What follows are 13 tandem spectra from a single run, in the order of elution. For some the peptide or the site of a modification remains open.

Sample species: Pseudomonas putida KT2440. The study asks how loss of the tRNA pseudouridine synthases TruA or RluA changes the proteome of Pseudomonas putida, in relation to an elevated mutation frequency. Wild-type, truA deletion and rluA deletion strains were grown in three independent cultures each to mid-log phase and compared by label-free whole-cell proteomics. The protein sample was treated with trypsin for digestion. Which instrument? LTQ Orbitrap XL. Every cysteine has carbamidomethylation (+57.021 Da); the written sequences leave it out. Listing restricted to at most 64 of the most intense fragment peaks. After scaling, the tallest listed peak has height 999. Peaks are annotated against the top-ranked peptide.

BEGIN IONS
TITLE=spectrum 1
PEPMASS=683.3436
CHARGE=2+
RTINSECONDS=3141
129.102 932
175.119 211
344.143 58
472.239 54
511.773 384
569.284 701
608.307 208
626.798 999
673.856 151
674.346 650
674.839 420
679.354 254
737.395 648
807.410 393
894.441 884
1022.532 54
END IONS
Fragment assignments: 175.119 (y1), 344.143 (b3), 472.239 (b4), 511.773 (y9²⁺), 569.284 (y10²⁺), 608.307 (y5), 626.798 (y11²⁺), 679.354 (y6), 807.410 (y7), 894.441 (y8), 1022.532 (y9)
Possible peptides: {"IN(+0.98)DKSQAFNTAR": 0.99}
Calculated monoisotopic mass: 1364.6684 Da; Matched intensity: 60%

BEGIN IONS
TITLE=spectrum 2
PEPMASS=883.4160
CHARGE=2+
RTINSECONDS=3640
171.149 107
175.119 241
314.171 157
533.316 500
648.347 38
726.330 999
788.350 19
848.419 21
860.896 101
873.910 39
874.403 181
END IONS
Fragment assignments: 171.149 (a2), 175.119 (y1), 314.171 (b3), 533.316 (y4), 648.347 (y5), 726.330 (y12²⁺), 788.350 (b7), 848.419 (y7), 873.910 (precursor-H2O²⁺), 874.403 (precursor-NH3²⁺)
Possible peptides: {"VVDMSQQEAEDTTRR with an M+1 precursor": 0.90}
Calculated monoisotopic mass: 1763.8108 Da; Matched intensity: 96%

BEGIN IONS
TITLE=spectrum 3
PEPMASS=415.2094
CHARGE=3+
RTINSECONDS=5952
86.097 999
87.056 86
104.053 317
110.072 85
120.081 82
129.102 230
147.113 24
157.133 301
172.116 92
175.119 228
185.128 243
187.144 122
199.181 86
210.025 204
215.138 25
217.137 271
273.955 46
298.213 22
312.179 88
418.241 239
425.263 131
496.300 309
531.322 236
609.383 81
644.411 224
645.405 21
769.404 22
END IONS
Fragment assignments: 86.097 (L/I immonium), 87.056 (N immonium), 104.053 (M immonium), 110.072 (H immonium), 157.133 (internal-LA-CO), 175.119 (y1), 185.128 (internal-LA), 217.137 (a2), 298.213 (internal-LAL), 312.179 (y2), 425.263 (y3), 496.300 (y4), 609.383 (y5)
Possible peptides: {"MLDNCLALHR with an M+1 precursor": 0.99}
Calculated monoisotopic mass: 1241.6009 Da; Matched intensity: 66%

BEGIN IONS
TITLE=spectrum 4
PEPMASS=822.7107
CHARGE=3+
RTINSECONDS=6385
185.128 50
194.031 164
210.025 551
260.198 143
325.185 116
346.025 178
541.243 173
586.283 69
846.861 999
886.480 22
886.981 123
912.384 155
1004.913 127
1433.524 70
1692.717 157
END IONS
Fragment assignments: 185.128 (b2), 260.198 (y2), 325.185 (b4-H2O), 846.861 (y15²⁺), 912.384 (y16²⁺), 1004.913 (y18²⁺), 1692.717 (y15)
Possible peptides: {"AITGINAMPPKGTCADCSDEDLK with an M+2 precursor": 0.35, "AITGLNAMPPKGTCADCSDEDLK with an M+2 precursor": 0.15, "AITGINAMPPKGTCADCSDDELK with an M+2 precursor": 0.10}

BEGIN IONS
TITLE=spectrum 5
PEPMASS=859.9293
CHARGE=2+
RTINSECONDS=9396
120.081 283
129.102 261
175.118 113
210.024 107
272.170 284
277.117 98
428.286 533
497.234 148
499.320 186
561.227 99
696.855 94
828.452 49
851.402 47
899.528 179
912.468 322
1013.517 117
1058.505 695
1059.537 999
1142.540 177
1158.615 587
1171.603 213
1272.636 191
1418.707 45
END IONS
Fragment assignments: 120.081 (F immonium), 175.118 (y1), 272.170 (y2), 828.452 (y7), 1058.505 (y9), 1272.636 (y11)
Possible peptides: {"VAFETLN(+0.98)DQLESVPR": 0.80}
Probably co-isolated: AGM(+15.99)DGLVCSALEAPALK, charge 2, m/z 859.93; its peaks: 428.286 (y4), 499.320 (y5), 561.227 (b6), 1059.537 (y10), 1158.615 (y11)

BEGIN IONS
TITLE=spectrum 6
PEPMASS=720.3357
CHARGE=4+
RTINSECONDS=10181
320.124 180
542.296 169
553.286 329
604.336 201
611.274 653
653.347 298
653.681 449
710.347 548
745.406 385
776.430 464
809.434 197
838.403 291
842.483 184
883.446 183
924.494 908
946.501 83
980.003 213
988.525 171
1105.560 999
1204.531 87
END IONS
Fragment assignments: 320.124 (b3), 553.286 (y10²⁺), 611.274 (y5), 710.347 (y6), 838.403 (y7), 1105.560 (y10)
Possible peptides: {"DGFMAAHFQAQQSGQ(+0.98)PAPAVQVFDSSR": 0.15, "DGFMAAHFQAQQ(+0.98)SGQPAPAVQVFDSSR": 0.15, "DGFMAAHFQAQQSGQPAPAVQVFDSSR with an M+1 precursor": 0.15, "DGFMAAHFQAQ(+0.98)QSGQPAPAVQVFDSSR": 0.05}

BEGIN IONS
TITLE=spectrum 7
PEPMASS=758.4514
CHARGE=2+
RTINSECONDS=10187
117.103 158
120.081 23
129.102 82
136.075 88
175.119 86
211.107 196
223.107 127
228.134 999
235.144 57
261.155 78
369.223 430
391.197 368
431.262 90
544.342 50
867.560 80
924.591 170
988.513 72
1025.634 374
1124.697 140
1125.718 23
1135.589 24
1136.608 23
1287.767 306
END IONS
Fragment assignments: 129.102 (y1-H2O), 136.075 (Y immonium), 211.107 (b2-NH3), 228.134 (b2), 261.155 (y2), 391.197 (b3), 431.262 (y4), 544.342 (y5), 867.560 (y8), 924.591 (y9), 1025.634 (y10), 1124.697 (y11), 1287.767 (y12)
Possible peptides: {"VQYVTGPLIIAVNK with an M+1 precursor": 0.95}
Calculated monoisotopic mass: 1513.8868 Da; Matched intensity: 75%

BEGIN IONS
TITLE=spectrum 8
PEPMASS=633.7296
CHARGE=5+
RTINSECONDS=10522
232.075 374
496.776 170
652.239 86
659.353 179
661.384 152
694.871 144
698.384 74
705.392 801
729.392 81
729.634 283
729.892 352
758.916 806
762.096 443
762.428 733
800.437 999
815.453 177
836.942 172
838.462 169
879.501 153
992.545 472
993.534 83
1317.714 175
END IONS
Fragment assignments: 232.075 (b2), 652.239 (b5), 705.392 (y18³⁺), 758.916 (y13²⁺), 762.096 (y20³⁺), 762.428 (y20³⁺ M+1), 800.437 (y21³⁺), 815.453 (y14²⁺), 879.501 (y15²⁺)
Possible peptides: {"ACQEYLDGIDQLKLPHDRIPQLGEINK with an M+1 precursor": 0.90}
Calculated monoisotopic mass: 3162.6132 Da; Matched intensity: 65%

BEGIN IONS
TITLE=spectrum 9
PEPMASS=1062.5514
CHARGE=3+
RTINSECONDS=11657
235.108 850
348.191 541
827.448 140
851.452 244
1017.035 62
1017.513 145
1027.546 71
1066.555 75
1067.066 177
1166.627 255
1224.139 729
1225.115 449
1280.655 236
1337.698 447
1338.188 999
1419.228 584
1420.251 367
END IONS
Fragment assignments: 235.108 (b2), 348.191 (b3), 1017.035 (y19²⁺), 1066.555 (y20²⁺), 1166.627 (y22²⁺), 1224.139 (y23²⁺), 1280.655 (y24²⁺), 1337.698 (y25²⁺), 1338.188 (y25²⁺ M+1), 1419.228 (y26²⁺)
Possible peptides: {"SFLYNIDSLVVFKQNNAGTSAGQQDIARK with an M+1 precursor": 0.90}
Calculated monoisotopic mass: 3183.6313 Da; Matched intensity: 75%

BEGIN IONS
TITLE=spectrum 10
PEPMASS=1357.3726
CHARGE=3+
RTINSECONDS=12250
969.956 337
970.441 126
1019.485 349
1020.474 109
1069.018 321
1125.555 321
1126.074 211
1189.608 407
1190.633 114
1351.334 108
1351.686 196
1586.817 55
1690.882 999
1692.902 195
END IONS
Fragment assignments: 969.956 (b15²⁺), 1019.485 (b16²⁺), 1069.018 (b17²⁺), 1125.555 (b18²⁺), 1189.608 (b19²⁺), 1690.882 (y15)
Possible peptides: {"YGENPNRLQHYYQFQVVLKPNPANFQELYLGSLK with an M+2 precursor": 0.60}

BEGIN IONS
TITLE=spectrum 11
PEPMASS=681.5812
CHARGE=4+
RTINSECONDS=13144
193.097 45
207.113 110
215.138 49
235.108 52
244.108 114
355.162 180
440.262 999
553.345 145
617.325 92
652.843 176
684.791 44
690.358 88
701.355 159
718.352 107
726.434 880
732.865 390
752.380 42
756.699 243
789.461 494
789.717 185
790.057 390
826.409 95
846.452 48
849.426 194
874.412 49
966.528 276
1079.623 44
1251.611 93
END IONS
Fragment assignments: 355.162 (internal-PEQ), 617.325 (y11²⁺), 652.843 (y12²⁺), 726.434 (y6), 732.865 (y13²⁺), 846.452 (y7-NH3)
Possible peptides: {"AFWPEQWEAICAANNAHPPMILR with an M+1 precursor": 0.60}

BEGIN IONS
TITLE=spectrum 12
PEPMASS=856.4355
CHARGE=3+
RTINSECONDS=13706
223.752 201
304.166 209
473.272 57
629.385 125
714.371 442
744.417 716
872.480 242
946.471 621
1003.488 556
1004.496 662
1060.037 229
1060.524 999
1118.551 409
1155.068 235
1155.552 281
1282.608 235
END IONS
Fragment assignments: 744.417 (y6), 872.480 (y7), 1118.551 (y9), 1155.068 (y19²⁺)
Possible peptides: {"AALWLEGRESGLYDMQDVLELR with an M+3 precursor": 0.60}

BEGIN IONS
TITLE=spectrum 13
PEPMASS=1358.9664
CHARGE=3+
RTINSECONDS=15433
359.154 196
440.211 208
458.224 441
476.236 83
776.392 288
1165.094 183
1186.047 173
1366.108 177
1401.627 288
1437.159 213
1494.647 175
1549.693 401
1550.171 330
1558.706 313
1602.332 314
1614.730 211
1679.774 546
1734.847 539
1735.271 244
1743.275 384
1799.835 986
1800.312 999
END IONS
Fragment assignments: no assignments
Possible peptides: no confident match